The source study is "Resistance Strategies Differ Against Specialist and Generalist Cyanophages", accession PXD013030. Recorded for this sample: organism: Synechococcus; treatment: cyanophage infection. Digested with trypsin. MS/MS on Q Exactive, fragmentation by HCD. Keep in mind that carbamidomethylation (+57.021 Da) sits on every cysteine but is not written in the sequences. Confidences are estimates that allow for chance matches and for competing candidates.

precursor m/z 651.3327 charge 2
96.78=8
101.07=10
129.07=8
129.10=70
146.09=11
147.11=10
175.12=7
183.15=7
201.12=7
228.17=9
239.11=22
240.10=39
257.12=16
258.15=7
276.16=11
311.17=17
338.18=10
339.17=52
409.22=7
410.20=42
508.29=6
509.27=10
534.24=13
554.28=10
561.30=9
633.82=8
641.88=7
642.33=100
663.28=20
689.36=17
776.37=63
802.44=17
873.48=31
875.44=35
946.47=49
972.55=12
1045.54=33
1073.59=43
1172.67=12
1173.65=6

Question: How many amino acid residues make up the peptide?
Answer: 11 residues long.

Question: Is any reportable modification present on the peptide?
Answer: No modification to report.

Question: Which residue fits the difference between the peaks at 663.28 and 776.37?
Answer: They sit 113.09 apart, and that matches leucine or isoleucine (L/I) (residue mass 113.08).

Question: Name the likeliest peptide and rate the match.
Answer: QQVAVLEEEEK (very high)

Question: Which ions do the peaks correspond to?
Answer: 147.11 -> y1 | 276.16 -> y2 | 534.24 -> y4 | 663.28 -> y5 | 776.37 -> y6 | 875.44 -> y7 | 946.47 -> y8 | 1045.54 -> y9 | 257.12 -> b2 | 129.10 -> y1-H2O | 258.15 -> y2-H2O | 239.11 -> b2-H2O | 240.10 -> b2-NH3 | 338.18 -> b3-H2O | 339.17 -> b3-NH3 | 409.22 -> b4-H2O | 410.20 -> b4-NH3 | 508.29 -> b5-H2O | 509.27 -> b5-NH3 | 101.07 -> a1 | 642.33 -> precursor-H2O^2

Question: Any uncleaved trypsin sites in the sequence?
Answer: Missed cleavages: none.

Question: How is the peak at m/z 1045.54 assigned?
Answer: The m/z 1045.54 peak is y9, meaning the last 9 residues (VAVLEEEEK), charge 1+.

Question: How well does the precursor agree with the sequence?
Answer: m/z calculated: 651.3328. Resulting error: -0.2 ppm.

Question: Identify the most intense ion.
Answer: That's precursor-H2O^2 at m/z 642.33, in other words the whole peptide after loss of water.